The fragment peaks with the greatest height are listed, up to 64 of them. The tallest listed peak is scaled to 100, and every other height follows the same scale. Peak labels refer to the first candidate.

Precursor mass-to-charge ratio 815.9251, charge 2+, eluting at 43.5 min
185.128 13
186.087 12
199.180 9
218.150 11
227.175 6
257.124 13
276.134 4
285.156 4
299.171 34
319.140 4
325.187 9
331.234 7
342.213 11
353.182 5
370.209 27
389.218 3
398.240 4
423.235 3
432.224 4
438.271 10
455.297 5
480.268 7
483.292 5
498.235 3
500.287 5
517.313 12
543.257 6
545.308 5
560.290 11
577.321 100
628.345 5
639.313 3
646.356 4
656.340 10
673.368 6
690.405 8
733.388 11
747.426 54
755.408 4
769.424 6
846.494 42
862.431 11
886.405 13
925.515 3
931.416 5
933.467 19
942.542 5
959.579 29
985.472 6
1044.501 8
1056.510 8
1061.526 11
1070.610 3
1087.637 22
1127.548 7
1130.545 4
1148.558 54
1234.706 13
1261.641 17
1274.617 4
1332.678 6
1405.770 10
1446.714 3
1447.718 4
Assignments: 218.150 y2 | 331.234 y3 | 517.313 y4 | 646.356 y5 | 733.388 y6 | 862.431 y7 | 933.467 y8 | 1061.526 y9 | 1148.558 y10 | 1261.641 y11 | 1332.678 y12 | 1446.714 y13 | 185.128 b2 | 299.171 b3 | 370.209 b4 | 483.292 b5 | 769.424 b8 | 500.287 y4-NH3 | 628.345 y5-H2O | 1044.501 y9-NH3 | 1130.545 y10-H2O | 353.182 b4-NH3 | 342.213 a4 | 455.297 a5 | 257.124 int ANA | 1447.718 y13 isotope
Top candidate: LANALSQAESEWLAK - secure
PTMs: none
Formula: C72H115N19O24
Theoretical neutral mass: 1629.8362 Da
Mass error: -0.4 ppm
Backbone bonds with an ion: 12 of 14
Source protein: Lysophospholipase (CTHT_0060680, G0SF37)
Protein's organism: Chaetomium thermophilum
Precursor neutral mass: 1629.836 Da
Order not fixed by the main ion series: L1-A2, A14-K15
Likely interfering peptide: LLGNFQLVGIPPAHR, 2+, precursor 816.47. Ions: 227.175 b2 | 398.240 b4 | 480.268 y4 | 545.308 b5 | 577.321 y5 | 673.368 b6 | 690.405 y6 | 747.426 y7 | 846.494 y8 | 942.542 b9 | 959.579 y9 | 1087.637 y10 | 1234.706 y11 | 1405.770 y13

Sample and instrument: The sample material stems from Thermochaetoides thermophila. Conditions of this sample: material: purified mitochondrial complex I. Enzyme: trypsin. Peptides were fragmented with HCD and the spectra were recorded on Orbitrap Fusion Lumos.